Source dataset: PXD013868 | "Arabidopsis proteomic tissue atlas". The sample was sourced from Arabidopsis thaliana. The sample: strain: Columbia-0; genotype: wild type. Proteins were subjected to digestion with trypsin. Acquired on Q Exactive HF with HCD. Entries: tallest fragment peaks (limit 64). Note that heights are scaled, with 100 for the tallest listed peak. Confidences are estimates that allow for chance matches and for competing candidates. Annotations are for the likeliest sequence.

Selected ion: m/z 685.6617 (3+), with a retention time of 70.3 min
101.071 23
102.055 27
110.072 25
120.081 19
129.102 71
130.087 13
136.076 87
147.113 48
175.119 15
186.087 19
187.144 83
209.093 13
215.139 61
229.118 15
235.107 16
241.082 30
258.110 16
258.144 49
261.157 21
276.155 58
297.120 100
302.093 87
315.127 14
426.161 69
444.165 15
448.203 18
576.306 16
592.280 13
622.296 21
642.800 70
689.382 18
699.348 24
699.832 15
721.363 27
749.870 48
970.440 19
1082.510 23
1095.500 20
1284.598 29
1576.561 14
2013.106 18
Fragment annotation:
ion	m/z
y1 +K	147.113
y2 +E	276.155
y4 +GD	448.203
y5 +K	576.306
y6 +I	689.382
y9 +DYD	1082.510
y10^2+ +T	592.280
y11 +T	1284.598
y11^2+	642.800
y12^2+ +I	699.348
y13^2+ +T	749.870
b3 +EGQ	315.127
b4 +E	444.165
y1-H2O	129.102
y1-NH3	130.087
y2-H2O	258.144
b3-H2O	297.120
b4-H2O	426.161
a1	102.055
int. GQ	186.087
int. IT-CO	187.144
int. IT	215.139
int. DI	229.118
int. QE	258.110
immonium Q	101.071
immonium Y	136.076
Possible peptides:
1. EGQEITITTDYDIKGDEK [0.99]
Mods: none
Calculated monoisotopic mass: 2053.9692 Da
Precursor error: -2.9 ppm
Measured neutral mass: 2053.963 Da
Order taken from the database: E1-Q3, D10-D12, G15-D16